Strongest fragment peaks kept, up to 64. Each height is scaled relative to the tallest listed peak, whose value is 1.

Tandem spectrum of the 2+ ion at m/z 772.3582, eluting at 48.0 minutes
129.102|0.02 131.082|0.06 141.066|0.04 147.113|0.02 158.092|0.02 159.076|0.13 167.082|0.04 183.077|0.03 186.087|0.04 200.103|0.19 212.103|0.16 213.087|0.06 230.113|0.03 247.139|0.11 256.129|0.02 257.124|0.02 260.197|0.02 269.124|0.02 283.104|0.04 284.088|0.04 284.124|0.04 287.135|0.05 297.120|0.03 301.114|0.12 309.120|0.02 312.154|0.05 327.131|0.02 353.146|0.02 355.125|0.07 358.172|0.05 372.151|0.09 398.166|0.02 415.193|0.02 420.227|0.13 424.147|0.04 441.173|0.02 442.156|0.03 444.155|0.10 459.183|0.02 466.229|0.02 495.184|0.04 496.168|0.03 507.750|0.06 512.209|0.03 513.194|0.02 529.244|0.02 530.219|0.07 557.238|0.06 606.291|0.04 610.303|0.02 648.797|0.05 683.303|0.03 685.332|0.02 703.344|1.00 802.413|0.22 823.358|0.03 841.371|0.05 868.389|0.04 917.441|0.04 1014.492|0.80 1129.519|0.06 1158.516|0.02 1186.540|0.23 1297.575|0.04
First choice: ASAQGDPDVPE(cam)C(cam)LK
Reliability: 90%
Chemical formula: C63H102N18O25S
Calculated mass: 1542.6984 Da
Mass error: +2.2 ppm
Share of listed intensity explained: 86%
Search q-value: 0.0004
Neutral mass: 1542.702 Da
Order not shown by the fragments: A1-S2
Peak identities: 147.113 (y1) | 260.197 (y2) | 420.227 (y3) | 606.291 (y4) | 703.344 (y5) | 802.413 (y6) | 917.441 (y7) | 1014.492 (y8) | 507.750 (y8(2+)) | 1129.519 (y9) | 1186.540 (y10) | 159.076 (b2) | 230.113 (b3) | 358.172 (b4) | 415.193 (b5) | 530.219 (b6) | 841.371 (b9) | 129.102 (y1-18) | 685.332 (y5-18) | 1297.575 (y11-17) | 648.797 (y11-18(2+)) | 141.066 (b2-18) | 212.103 (b3-18) | 398.166 (b5-17) | 512.209 (b6-18) | 513.194 (b6-17) | 823.358 (b9-18) | 131.082 (a2) | 158.092 (int(QG-28)) | 186.087 (int(QG)) | 200.103 (int(AQ)) | 213.087 (int(DP)) | 256.129 (int(PE(cam)-28)) | 257.124 (int(AQG)) | 269.124 (int(SAQ-18)) | 284.124 (int(PE(cam))) | 287.135 (int(SAQ)) | 301.114 (int(QGD)) | 312.154 (int(PDV)) | 372.151 (int(AQGD)) | 444.155 (int(PE(cam)C(cam))) | 557.238 (int(PE(cam)C(cam)L))

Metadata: Proteins were proteolysed with trypsin. Data were collected with HCD fragmentation on Orbitrap Exploris 480.